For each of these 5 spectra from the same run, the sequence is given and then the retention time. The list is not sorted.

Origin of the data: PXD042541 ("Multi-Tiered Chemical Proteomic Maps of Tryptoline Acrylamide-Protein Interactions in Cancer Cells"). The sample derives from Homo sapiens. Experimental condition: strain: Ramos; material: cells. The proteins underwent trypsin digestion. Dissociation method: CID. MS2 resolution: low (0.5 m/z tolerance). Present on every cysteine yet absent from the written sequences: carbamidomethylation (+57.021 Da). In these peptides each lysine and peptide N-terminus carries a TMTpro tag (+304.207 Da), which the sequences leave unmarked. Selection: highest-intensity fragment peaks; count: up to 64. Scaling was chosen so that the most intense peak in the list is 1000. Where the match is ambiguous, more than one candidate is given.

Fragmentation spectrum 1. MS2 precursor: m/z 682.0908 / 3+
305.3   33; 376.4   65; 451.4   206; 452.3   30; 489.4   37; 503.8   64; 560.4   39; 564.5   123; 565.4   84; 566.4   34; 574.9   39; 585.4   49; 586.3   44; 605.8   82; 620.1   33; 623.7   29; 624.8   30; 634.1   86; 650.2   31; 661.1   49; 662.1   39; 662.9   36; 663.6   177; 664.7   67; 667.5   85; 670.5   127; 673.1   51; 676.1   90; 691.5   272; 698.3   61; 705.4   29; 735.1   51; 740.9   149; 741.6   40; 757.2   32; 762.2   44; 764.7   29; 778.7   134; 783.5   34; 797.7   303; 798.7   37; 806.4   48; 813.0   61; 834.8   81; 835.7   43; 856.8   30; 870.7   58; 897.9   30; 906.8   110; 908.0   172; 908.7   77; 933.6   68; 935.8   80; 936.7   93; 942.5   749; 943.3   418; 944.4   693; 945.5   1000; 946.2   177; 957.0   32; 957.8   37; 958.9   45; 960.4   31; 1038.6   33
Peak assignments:
b1 376.4
y1 451.4
y1 iso1 452.3
b2 489.4
y2 564.5
y5²⁺ 605.8
b6²⁺ 634.1
y3 663.6
y3 iso1 664.7
y6²⁺ 670.5
p-H2O³⁺ 676.1
b7²⁺ 691.5
y7²⁺ 735.1
b8²⁺ 740.9
y4 778.7
b9²⁺ 797.7
ID: ALSEEKDVLK (prob. 99%)
RT (min): 54.7

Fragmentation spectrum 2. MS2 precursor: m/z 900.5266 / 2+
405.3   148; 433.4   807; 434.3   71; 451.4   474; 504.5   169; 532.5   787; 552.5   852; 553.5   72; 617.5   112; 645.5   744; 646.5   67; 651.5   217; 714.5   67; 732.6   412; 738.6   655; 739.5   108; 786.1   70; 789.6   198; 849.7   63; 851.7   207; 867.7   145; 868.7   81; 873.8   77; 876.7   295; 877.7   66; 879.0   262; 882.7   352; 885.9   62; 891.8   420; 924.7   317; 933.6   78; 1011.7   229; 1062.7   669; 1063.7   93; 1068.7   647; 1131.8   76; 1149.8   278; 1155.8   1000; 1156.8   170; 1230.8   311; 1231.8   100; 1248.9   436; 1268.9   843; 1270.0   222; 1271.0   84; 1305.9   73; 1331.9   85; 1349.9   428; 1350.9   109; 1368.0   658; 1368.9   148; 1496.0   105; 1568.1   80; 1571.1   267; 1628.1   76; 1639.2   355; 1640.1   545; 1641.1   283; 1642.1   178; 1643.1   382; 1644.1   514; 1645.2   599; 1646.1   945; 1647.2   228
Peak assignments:
a1 405.3
b1 433.4
y1 451.4
a2 504.5
b2 532.5
y2 552.5
y2 iso1 553.5
a3 617.5
b3 645.5
b3 iso1 646.5
y3 651.5
b4-H2O 714.5
b4 732.6
y4 738.6
y4 iso1 739.5
b5 789.6
y5-H2O 849.7
y5 867.7
y5 iso1 868.7
b6 876.7
b6 iso1 877.7
p-H2O²⁺ 891.8
y6 924.7
b7 933.6
y7 1011.7
b8 1062.7
b8 iso1 1063.7
y8 1068.7
b9-H2O 1131.8
b9 1149.8
y9 1155.8
y9 iso1 1156.8
b10-H2O 1230.8
b10 1248.9
y10 1268.9
y10 iso1 1270.0
b11-H2O 1331.9
b11 1349.9
y11 1368.0
y11 iso1 1368.9
ID: QVLSGSGESVTK (prob. 99%)
RT (min): 37.4

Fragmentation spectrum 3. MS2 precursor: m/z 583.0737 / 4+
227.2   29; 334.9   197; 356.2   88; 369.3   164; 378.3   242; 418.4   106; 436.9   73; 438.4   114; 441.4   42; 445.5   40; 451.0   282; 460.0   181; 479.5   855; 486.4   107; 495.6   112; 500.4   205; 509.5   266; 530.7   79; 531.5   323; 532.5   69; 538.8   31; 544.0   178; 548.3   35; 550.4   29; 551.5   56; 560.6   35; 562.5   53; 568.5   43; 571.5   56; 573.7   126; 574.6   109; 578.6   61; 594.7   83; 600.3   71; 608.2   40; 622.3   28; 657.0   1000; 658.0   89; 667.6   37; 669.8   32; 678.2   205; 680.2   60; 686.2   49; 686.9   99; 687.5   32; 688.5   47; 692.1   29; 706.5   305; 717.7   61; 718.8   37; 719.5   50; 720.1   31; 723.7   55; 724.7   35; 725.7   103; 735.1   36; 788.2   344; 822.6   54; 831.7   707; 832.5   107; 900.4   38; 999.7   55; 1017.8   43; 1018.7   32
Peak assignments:
b3²⁺ 334.9
b4²⁺ 378.3
b1 418.4
y11³⁺ 438.4
b5²⁺ 460.0
y8²⁺ 479.5
b6²⁺ 509.5
b2 531.5
b2 iso1 532.5
y9²⁺ 544.0
y11²⁺ 657.0
b9-H2O²⁺ 678.2
b9²⁺ 686.9
y6 688.5
y12²⁺ 706.5
y13²⁺ 788.2
y14²⁺ 831.7
b6-H2O 999.7
b6 1017.8
b6 iso1 1018.7
ID: ILHSYVPEEIRDGNQVR (prob. 99%)
RT (min): 45.6

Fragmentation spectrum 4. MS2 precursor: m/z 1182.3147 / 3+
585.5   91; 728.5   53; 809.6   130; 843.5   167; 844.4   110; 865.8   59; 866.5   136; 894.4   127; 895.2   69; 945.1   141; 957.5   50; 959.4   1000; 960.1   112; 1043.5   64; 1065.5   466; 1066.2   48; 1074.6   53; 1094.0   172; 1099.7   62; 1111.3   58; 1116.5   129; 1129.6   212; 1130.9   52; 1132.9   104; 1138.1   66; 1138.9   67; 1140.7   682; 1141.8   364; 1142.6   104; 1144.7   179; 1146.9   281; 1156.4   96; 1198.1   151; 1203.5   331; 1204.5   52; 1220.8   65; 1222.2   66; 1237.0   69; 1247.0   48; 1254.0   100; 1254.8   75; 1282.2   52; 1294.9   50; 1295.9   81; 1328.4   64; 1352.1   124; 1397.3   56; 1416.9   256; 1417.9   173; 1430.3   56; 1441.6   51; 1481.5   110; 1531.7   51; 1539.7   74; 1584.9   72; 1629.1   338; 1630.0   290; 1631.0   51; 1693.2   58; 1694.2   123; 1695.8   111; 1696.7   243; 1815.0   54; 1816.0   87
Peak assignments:
y5 585.5
b3 728.5
b8²⁺ 809.6
b4 843.5
b4 iso1 844.4
b9²⁺ 866.5
b5 957.5
b11²⁺ 959.4
y9 1043.5
b13²⁺ 1065.5
y10 1140.7
y10 iso1 1141.8
b14²⁺ 1146.9
b15²⁺ 1203.5
y11 1254.0
y11 iso1 1254.8
y20²⁺ 1294.9
y21²⁺ 1352.1
y12 1416.9
y12 iso1 1417.9
y24²⁺ 1539.7
b22-H2O²⁺ 1584.9
y14 1629.1
y14 iso1 1630.0
y16 1815.0
ID: YFLDNLDKLGEPDYIPSQQDILLAR (prob. 99%)
RT (min): 157.7

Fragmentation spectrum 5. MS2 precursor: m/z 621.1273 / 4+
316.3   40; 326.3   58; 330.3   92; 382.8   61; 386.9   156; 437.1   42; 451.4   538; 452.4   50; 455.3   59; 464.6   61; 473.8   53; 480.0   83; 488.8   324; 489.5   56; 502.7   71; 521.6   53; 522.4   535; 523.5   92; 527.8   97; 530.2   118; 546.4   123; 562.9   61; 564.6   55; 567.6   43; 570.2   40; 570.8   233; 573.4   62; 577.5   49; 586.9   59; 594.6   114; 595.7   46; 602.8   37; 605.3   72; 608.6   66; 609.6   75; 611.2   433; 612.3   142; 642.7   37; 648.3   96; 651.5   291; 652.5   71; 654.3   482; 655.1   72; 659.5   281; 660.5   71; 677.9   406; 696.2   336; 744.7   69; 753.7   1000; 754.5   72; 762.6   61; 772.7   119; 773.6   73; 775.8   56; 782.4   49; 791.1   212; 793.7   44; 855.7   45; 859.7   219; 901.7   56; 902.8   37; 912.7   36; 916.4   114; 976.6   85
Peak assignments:
b3²⁺ 330.3
b4²⁺ 386.9
y1 451.4
y1 iso1 452.4
b6²⁺ or y6-H2O²⁺ 480.0
y6²⁺ 488.8
y2 522.4
y2 iso1 523.5
y9³⁺ 527.8
b2 or y7²⁺ 546.4
y10³⁺ 570.8
y3 651.5
y3 iso1 652.5
b3 659.5
b3 iso1 660.5
b7²⁺ 696.2
b8²⁺ 753.7
y8²⁺ 762.6
b4 772.7
b4 iso1 773.6
y9²⁺ 791.1
y10²⁺ 855.7
b10²⁺ 859.7
b5 901.7
b5 iso1 902.8
b11²⁺ 916.4
y6 976.6
ID: QLILEGKDPDLEAK (prob. 99%)
RT (min): 82.5